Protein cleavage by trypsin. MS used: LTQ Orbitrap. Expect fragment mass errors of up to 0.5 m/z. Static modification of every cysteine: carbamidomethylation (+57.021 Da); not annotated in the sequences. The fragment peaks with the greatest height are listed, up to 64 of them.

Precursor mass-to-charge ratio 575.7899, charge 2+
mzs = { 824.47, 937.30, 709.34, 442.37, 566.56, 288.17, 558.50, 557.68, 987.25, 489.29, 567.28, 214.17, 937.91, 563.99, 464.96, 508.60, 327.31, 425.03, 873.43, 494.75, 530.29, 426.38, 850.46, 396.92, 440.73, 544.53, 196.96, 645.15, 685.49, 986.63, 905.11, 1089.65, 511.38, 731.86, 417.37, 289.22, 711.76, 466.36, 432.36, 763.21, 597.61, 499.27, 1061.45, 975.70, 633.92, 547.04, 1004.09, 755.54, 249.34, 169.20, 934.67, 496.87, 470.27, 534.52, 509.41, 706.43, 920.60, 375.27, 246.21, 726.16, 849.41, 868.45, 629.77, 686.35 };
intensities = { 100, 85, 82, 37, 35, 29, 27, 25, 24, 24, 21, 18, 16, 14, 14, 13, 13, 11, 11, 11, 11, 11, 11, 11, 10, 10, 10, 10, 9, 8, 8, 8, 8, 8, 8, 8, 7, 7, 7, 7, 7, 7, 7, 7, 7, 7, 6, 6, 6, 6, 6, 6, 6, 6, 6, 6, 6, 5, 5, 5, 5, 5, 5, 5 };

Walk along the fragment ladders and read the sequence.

Precursor record: m/z 575.7899 | charge 2+ | neutral mass 1149.565 Da.

y ions: C-terminus first, starting mass water plus a proton (19.018):
y2 246.21: +227.19 = a gap consistent with A + R, or K/Q + V, or L/I + N
y3 375.27: +129.06 = E
y4 489.29: +114.02 = N
y6 709.34: +220.05 = a gap consistent with G + Y
y7 824.47: +115.13 = D
y8 937.30: +112.83 = L/I
From the end of the y ladder to the whole peptide (MH+): 213.27 = a gap consistent with G + R, or N + V

Reading from the N-terminal end, the b series starts at a proton (1.007):
b2 214.17: +213.16 = a gap consistent with G + R, or N + V
b3 327.31: +113.14 = L/I
b4 442.37: +115.06 = D
b5 499.27: +56.90 = G

b 499.27 plus y 489.29 differs from the neutral mass plus two protons by 163.02 = Y

From these steps alone: {213.16}LDGYNE{227.19}. Read L as L or I.

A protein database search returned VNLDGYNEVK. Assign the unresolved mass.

- VN: calculated 213.111, observed 213.16
- VK: calculated 227.163, observed 227.19
Peptide mass: 1149.567 Da (calculated).

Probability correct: 0.99
Interpreted peaks:
y7+ 824.47
y8+ 937.30
y6+ 709.34
b4+ 442.37
parent-H2O++ 566.56
y4+ 489.29
b2+ 214.17
b3+ 327.31
b2-NH3+ 196.96
b9-H2O+ 986.63
b5+ 499.27
y8-NH3+ 920.60
y3+ 375.27
y2+ 246.21